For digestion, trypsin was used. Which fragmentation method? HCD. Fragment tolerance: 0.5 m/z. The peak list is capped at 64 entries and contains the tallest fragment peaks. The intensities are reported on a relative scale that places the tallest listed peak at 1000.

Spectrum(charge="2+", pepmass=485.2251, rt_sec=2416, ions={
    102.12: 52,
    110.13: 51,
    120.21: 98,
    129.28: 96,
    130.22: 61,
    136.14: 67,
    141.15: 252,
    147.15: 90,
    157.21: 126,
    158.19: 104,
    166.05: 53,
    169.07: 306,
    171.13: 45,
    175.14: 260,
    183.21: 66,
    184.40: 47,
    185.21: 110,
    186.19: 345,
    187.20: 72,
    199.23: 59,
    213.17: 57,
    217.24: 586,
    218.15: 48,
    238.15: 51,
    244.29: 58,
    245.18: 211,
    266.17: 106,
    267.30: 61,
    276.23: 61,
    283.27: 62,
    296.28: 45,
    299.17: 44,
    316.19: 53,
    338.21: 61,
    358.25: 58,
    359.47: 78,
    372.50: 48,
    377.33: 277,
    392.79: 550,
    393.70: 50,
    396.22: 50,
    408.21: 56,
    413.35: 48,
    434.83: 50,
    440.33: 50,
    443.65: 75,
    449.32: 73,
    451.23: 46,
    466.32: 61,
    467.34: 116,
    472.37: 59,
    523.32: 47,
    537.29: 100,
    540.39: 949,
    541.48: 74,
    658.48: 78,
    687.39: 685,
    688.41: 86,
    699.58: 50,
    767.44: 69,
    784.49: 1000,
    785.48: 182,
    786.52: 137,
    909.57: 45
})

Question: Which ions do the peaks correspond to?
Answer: y1 175.14, y3 377.33, y4 540.39, y5 687.39, y6 784.49, y6 2+ 392.79, b2 186.19, b3 283.27, y1-H2O 157.21, y4-NH3 523.32, b2-NH3 169.07, b3-NH3 266.17, b4-NH3 413.35, Imm-F 120.21, Imm-Y 136.14, y4 isotope 541.48, y5 isotope 688.41, y6 isotope 785.48

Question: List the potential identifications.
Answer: ANPFYSDR
How sure: almost certain, 99%

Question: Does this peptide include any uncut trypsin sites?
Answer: The peptide contains none.